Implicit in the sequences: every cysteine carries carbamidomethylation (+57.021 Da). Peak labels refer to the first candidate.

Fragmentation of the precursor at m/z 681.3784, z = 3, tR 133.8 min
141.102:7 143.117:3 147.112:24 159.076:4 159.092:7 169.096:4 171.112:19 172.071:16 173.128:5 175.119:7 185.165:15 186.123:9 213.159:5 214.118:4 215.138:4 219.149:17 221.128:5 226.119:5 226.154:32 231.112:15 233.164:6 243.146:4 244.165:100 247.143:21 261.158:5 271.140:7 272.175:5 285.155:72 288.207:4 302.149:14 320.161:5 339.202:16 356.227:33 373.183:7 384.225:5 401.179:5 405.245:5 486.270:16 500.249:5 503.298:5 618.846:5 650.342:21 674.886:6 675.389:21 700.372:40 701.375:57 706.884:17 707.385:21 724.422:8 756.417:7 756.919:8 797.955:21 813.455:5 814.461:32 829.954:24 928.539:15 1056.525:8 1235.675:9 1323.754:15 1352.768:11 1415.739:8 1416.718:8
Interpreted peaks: 147.112: y1 | 244.165: y2 | 272.175: y5^2 | 650.342: y12^2 | 706.884: y13^2 | 756.417: y14^2 | 829.954: y15^2 | 171.112: b2 | 285.155: b3 | 384.225: b4 | 226.154: y2-18 | 1235.675: y12-64 | 674.886: y13-64^2 | 724.422: y14-64^2 | 797.955: y15-64^2 | 143.117: a2 | 356.227: a4 | 271.140: GNV internal | 707.385: y13^2 13C | 756.919: y14^2 13C
Rank 1: LGNVFVIGQGNRPM[Oxidation]VSLPK
Confidence in the match: almost certain, 99%
Bonds covered: 9 of 18
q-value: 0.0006
Measured neutral mass: 2041.113 Da

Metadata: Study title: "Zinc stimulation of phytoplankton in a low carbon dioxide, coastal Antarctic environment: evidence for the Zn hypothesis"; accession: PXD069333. Sample details: organism: marine phytoplankton community (marine metagenome); material: seawater particulate biomass on GFF filter; setting: coastal Antarctic surface ocean, shipboard incubation; treatment: iron + zinc. For digestion, trypsin was used. What were the spectra measured on? Orbitrap Fusion.